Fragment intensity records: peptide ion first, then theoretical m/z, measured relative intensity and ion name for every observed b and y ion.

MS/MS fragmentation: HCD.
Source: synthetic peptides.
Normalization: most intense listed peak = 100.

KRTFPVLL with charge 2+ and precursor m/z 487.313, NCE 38
• 132.102=45 "y1"
• 245.186=26 "y2"
• 285.203=7 "b2"
• 315.690=61 "b5++"
• 365.224=19 "b6++"
• 533.319=39 "b4"
• 630.372=15 "b5"
• 729.441=100 "b6"
• 842.525=19 "b7"

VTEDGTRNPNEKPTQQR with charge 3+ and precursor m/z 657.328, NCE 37
• 175.119=16 "y1"
• 201.123=16 "b2"
• 303.178=2 "y2"
• 315.172=9 "y5++"
• 379.219=2 "y6++"
• 431.236=3 "y3"
• 437.207=2 "b8++"
• 532.284=8 "y4"
• 549.289=3 "y9++"
• 629.337=100 "y5"
• 734.884=3 "y12++"
• 757.432=15 "y6"
• 763.395=48 "y13++"
• 820.909=23 "y14++"
• 873.406=6 "b8"
• 885.430=42 "y15++"
• 935.954=42 "y16++"
• 1000.517=3 "y8"
• 1097.570=9 "y9"
• 1211.613=4 "y10"
• 1213.544=5 "b11"

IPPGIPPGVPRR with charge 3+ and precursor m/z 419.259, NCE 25
• 175.119=2 "y1"
• 211.144=9 "b2"
• 214.640=1 "y3++"
• 341.211=1 "y6++"
• 365.218=2 "b4"
• 389.738=27 "y7++"
• 428.273=2 "y3"
• 446.280=1 "y8++"
• 474.791=5 "y9++"
• 523.317=100 "y10++"
• 571.843=5 "y11++"
• 681.415=2 "y6"
• 778.468=3 "y7"